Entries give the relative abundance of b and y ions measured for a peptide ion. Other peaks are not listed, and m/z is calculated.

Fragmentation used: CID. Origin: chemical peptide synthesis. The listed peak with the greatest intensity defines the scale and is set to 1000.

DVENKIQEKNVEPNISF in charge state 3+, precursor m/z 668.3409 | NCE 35
<pre>
215.103	3 <b2>
253.118	110 <y2>
344.145	5 <b3>
350.187	1 <b6(2+)>
366.202	3 <y3>
414.217	2 <b7(2+)>
458.188	6 <b4>
478.738	3 <b8(2+)>
480.245	3 <y4>
524.277	5 <y9(2+)>
542.785	11 <b9(2+)>
577.298	163 <y5>
588.798	6 <y10(2+)>
649.341	109 <b11(2+)>
699.367	9 <b6>
706.341	32 <y6>
709.370	2 <y12(2+)>
713.862	437 <b12(2+)>
762.389	7 <b13(2+)>
773.417	4 <y13(2+)>
805.409	4 <y7>
819.410	173 <b14(2+)>
827.426	14 <b7>
830.439	9 <y14(2+)>
875.952	1000 <b15(2+)>
894.960	41 <y15(2+)>
919.452	680 <y8>
919.468	680 <b16(2+)>
944.494	4 <y16(2+)>
956.468	12 <b8>
1047.547	1 <y9>
1084.563	4 <b9>
1176.589	1 <y10>
1198.606	1 <b10>
1304.648	1 <y11>
1426.717	1 <b12>
</pre>

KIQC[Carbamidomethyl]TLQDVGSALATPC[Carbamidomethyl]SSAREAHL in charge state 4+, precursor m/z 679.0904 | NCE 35
<pre>
209.119	9 <y5(3+)>
232.798	14 <y6(3+)>
235.124	12 <y4(2+)>
242.186	26 <b2>
261.808	8 <y7(3+)>
269.161	19 <y2>
313.174	17 <y5(2+)>
316.165	13 <b5(2+)>
340.198	24 <y3>
344.163	18 <y9(3+)>
370.245	46 <b3>
372.707	31 <b6(2+)>
392.209	14 <y7(2+)>
410.196	17 <y11(3+)>
436.737	28 <b7(2+)>
469.241	26 <y4>
494.250	113 <b8(2+)>
495.249	34 <y14(3+)>
515.740	31 <y9(2+)>
524.260	29 <y15(3+)>
530.276	108 <b4>
543.784	219 <b9(2+)>
564.267	349 <y10(2+)>
572.295	131 <b10(2+)>
576.290	54 <y17(3+)>
614.791	665 <y11(2+)>
615.811	239 <b11(2+)>
625.342	135 <y5>
631.323	153 <b5>
650.309	1000 <y12(2+)>
651.330	796 <b12(2+)>
657.318	273 <y19(3+)>
695.013	82 <y20(3+)>
696.379	38 <y6>
706.851	840 <y13(2+)>
707.872	590 <b13(2+)>
742.370	259 <y14(2+)>
743.390	385 <b14(2+)>
744.407	200 <b6>
783.411	54 <y7>
785.886	173 <y15(2+)>
793.914	166 <b15(2+)>
814.396	686 <y16(2+)>
815.734	196 <b23(3+)>
824.725	128 <y23(3+)>
842.440	43 <b16(2+)>
861.420	536 <b24(3+)>
862.420	281 <y24(3+)>
863.931	49 <y17(2+)>
870.443	54 <y8>
872.466	122 <b7>
921.444	92 <y18(2+)>
922.456	43 <b17(2+)>
985.473	52 <y19(2+)>
987.493	105 <b8>
1009.488	26 <b19(2+)>
1030.474	15 <y9>
1042.016	13 <y20(2+)>
1045.006	11 <b20(2+)>
1086.561	47 <b9>
1092.539	12 <y21(2+)>
1127.526	54 <y10>
1143.583	20 <b10>
1172.555	5 <y22(2+)>
1187.578	6 <b22(2+)>
1223.097	3 <b23(2+)>
1228.574	19 <y11>
1230.615	13 <b11>
1291.626	1 <b24(2+)>
1301.652	6 <b12>
1414.736	1 <b13>
1483.732	1 <y14>
</pre>

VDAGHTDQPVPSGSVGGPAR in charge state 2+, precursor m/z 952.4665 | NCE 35
<pre>
286.140	1 <b3>
343.161	11 <b4>
343.209	11 <y3>
400.230	19 <y4>
442.733	2 <y10(2+)>
457.252	60 <y5>
480.220	65 <b5>
492.267	4 <y11(2+)>
556.320	25 <y6>
559.267	1 <b11(2+)>
581.268	55 <b6>
604.823	1 <y13(2+)>
631.294	1 <b13(2+)>
643.352	21 <y7>
662.336	2 <y14(2+)>
696.295	202 <b7>
700.374	53 <y8>
724.344	2 <b15(2+)>
781.366	110 <b17(2+)>
781.390	110 <y16(2+)>
787.406	30 <y9>
809.900	63 <y17(2+)>
824.353	319 <b8>
829.892	2 <b18(2+)>
845.419	437 <y18(2+)>
865.411	4 <b19(2+)>
884.458	1000 <y10>
921.406	46 <b9>
983.527	39 <y11>
1020.474	434 <b10>
1080.580	725 <y12>
1117.527	8 <b11>
1204.559	19 <b12>
1208.638	257 <y13>
1261.581	11 <b13>
1323.665	135 <y14>
1348.613	13 <b14>
1424.713	160 <y15>
1447.681	33 <b15>
1504.703	13 <b16>
1561.724	14 <b17>
1561.772	14 <y16>
1618.793	3 <y17>
1658.777	1 <b18>
1729.814	17 <b19>
</pre>

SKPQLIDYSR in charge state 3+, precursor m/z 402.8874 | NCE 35
<pre>
157.097	17 <b3(2+)>
175.119	333 <y1>
213.111	31 <y3(2+)>
216.134	84 <b2>
221.126	24 <b4(2+)>
262.151	72 <y2>
270.624	89 <y4(2+)>
277.668	148 <b5(2+)>
313.187	16 <b3>
327.166	197 <y5(2+)>
334.211	564 <b6(2+)>
391.724	192 <b7(2+)>
425.214	191 <y3>
441.246	69 <b4>
473.256	29 <b8(2+)>
496.264	258 <y8(2+)>
540.241	1000 <y4>
554.330	442 <b5>
560.311	27 <y9(2+)>
653.325	105 <y5>
667.414	44 <b6>
766.409	4 <y6>
782.441	10 <b7>
945.504	1 <b8>
</pre>

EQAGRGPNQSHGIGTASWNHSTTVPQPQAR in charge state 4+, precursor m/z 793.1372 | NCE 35
<pre>
236.137	1 <y4(2+)>
246.156	4 <y2>
258.108	9 <b2>
300.148	1 <b6(2+)>
300.167	1 <y5(2+)>
329.146	3 <b3>
348.675	19 <b7(2+)>
348.693	19 <y6(2+)>
374.215	8 <y3>
388.183	5 <b11(3+)>
398.227	2 <y7(2+)>
407.190	3 <b12(3+)>
444.885	2 <b13(3+)>
445.897	3 <y12(3+)>
448.751	8 <y8(2+)>
469.726	13 <b9(2+)>
471.267	80 <y4>
497.575	10 <b15(3+)>
499.275	9 <y9(2+)>
513.242	11 <b10(2+)>
521.254	7 <b16(3+)>
536.934	4 <y14(3+)>
542.268	18 <b5>
542.791	18 <y10(2+)>
550.264	32 <b17(3+)>
560.613	2 <y15(3+)>
581.771	70 <b11(2+)>
594.296	17 <y16(3+)>
599.290	19 <b6>
599.326	19 <y5>
610.282	98 <b12(2+)>
611.320	64 <y11(2+)>
612.291	17 <b18(3+)>
613.303	10 <y17(3+)>
650.998	12 <y18(3+)>
666.824	188 <b13(2+)>
668.342	51 <y12(2+)>
695.991	93 <b20(3+)>
696.342	1000 <b7>
696.379	1000 <y6>
715.691	87 <y20(3+)>
744.702	61 <y21(3+)>
745.858	19 <b15(2+)>
758.685	96 <b22(3+)>
761.381	103 <y13(2+)>
781.377	282 <b16(2+)>
795.447	3 <y7>
804.898	55 <y14(2+)>
810.385	99 <b8>
824.893	24 <b17(2+)>
840.416	33 <y15(2+)>
857.741	15 <b25(3+)>
857.753	15 <y24(3+)>
876.760	27 <y25(3+)>
890.940	12 <y16(2+)>
896.495	143 <y8>
900.427	41 <b26(3+)>
917.933	29 <b18(2+)>
919.451	152 <y17(2+)>
928.794	10 <y26(3+)>
932.778	7 <b27(3+)>
938.444	22 <b9>
974.954	215 <b19(2+)>
975.464	215 <b28(3+)>
975.993	146 <y18(2+)>
997.543	174 <y9>
1004.503	172 <y19(2+)>
1025.476	57 <b10>
1043.484	32 <b20(2+)>
1084.575	145 <y10>
1087.000	26 <b21(2+)>
1116.549	26 <y21(2+)>
1137.523	2 <b22(2+)>
1162.535	12 <b11>
1180.578	12 <y22(2+)>
1221.633	16 <y11>
1314.637	8 <y25(2+)>
1332.640	5 <b13>
1335.676	1 <y12>
1350.137	9 <b26(2+)>
1392.687	2 <y26(2+)>
1490.709	1 <b15>
1561.747	1 <b16>
</pre>

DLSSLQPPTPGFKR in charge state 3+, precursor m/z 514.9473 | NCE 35
<pre>
175.119	12 <y1>
225.645	2 <y3(2+)>
229.118	189 <b2>
254.156	3 <y4(2+)>
302.682	31 <y5(2+)>
303.214	31 <y2>
316.150	51 <b3>
353.206	4 <y6(2+)>
401.732	16 <y7(2+)>
403.182	19 <b4>
450.259	634 <y8(2+)>
450.282	634 <y3>
514.288	5 <y9(2+)>
516.266	1 <b5>
570.830	145 <y10(2+)>
604.357	21 <y5>
614.346	165 <y11(2+)>
644.325	103 <b6>
657.862	1000 <y12(2+)>
705.404	5 <y6>
714.404	2 <y13(2+)>
741.378	2 <b7>
802.457	10 <y7>
899.510	9 <y8>
939.478	3 <b9>
1027.568	1 <y9>
1093.552	1 <b11>
1140.652	1 <y10>
1240.621	1 <b12>
</pre>